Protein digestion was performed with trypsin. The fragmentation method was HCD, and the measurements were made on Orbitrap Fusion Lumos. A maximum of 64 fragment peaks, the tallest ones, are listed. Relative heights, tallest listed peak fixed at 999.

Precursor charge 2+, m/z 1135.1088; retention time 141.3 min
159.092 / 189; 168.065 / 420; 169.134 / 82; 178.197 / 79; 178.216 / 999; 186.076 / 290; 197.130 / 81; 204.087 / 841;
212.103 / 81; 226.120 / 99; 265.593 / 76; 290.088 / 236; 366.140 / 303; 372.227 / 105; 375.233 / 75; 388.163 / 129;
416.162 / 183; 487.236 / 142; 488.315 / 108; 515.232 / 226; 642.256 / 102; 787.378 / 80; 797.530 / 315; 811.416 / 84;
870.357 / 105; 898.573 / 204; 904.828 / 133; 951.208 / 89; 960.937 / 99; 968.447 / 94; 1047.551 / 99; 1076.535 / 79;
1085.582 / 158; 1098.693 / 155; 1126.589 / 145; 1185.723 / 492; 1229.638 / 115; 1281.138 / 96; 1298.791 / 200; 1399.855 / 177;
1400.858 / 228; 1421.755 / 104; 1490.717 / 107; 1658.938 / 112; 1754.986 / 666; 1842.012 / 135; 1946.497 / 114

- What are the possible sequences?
  VPTGC(+57.02)PEQ(+0.98)TLSSLTPVIILSR, 95%

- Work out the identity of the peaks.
  375.233 → y3+
488.315 → y4+
797.530 → y7+
898.573 → y8+
1098.693 → y10+
1185.723 → y11+
1298.791 → y12+
1399.855 → y13+
1754.986 → y16+
1085.582 → y20++
197.130 → b2+
515.232 → b5+
870.357 → b8+
169.134 → a2+
487.236 → a5+
1126.589 → parent-NH3++
416.162 → int(PTGC(+57.02))
642.256 → int(PTGC(+57.02)PE)
1400.858 → y13+ isotope

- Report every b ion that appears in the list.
  b2, b5 and b8.

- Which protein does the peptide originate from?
  Complement C3 (LOC714514, A0A5F7ZKP5), residues 1091 to 1111.

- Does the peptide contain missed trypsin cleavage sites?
  Zero.